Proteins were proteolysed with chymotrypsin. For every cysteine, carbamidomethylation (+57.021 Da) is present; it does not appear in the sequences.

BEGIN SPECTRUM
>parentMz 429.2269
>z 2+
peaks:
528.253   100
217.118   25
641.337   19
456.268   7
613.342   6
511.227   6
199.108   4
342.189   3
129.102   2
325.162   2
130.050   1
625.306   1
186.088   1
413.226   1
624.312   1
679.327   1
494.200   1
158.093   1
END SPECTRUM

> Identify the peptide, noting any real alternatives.
NARADLPT - near certain

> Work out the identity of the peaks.
158.093: a2 | 186.088: b2 | 199.108: y2-H2O | 217.118: y2 | 325.162: b3-NH3 | 342.189: b3 | 413.226: b4 | 511.227: b5-NH3 | 528.253: b5 | 613.342: a6 | 624.312: b6-NH3 | 641.337: b6

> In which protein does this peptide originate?
Probable citrate synthase, mitochondrial (cts-1, P34575), residues 144 to 151.